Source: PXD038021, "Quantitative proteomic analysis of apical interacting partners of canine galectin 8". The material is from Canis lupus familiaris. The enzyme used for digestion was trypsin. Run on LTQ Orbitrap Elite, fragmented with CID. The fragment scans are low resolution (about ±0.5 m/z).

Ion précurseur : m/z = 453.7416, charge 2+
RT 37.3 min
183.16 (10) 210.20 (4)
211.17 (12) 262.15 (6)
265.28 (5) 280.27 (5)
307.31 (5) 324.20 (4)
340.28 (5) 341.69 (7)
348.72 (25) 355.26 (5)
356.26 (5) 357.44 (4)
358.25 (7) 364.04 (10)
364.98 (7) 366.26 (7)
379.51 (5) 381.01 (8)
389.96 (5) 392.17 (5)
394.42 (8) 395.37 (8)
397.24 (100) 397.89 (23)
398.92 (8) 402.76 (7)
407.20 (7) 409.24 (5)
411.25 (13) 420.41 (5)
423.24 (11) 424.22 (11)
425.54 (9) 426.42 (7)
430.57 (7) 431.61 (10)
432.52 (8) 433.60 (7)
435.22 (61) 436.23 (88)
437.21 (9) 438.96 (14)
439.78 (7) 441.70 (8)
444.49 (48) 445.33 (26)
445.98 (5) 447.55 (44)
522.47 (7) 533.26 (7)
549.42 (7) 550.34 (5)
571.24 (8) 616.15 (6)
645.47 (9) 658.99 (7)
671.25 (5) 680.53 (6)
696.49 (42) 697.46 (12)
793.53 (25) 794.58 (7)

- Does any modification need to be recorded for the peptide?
  Yep: carbamidomethylation on C5.

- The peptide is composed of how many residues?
  Its length is 7 residues.

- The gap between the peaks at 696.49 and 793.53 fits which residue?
  Spacing 97.04 -> proline (P), residue mass 97.05.

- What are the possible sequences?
  LPFIC(+57.02)EK [very likely]

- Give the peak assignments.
  183.16 is a2 | 211.17 is b2 | 340.28 is b3-18 | 348.72 is y5^2 | 358.25 is b3 | 397.24 is y6^2 | 436.23 is y3 | 437.21 is y3+i | 444.49 is precursor-18^2 | 549.42 is y4 | 696.49 is y5 | 697.46 is y5+i | 793.53 is y6 | 794.58 is y6+i

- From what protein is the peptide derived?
  Lymphocyte antigen 75 (CD302, A0A8C0N6J1), residues 927 to 933 (other genes whose proteins hold it: 1).

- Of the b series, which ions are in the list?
  b2 and b3.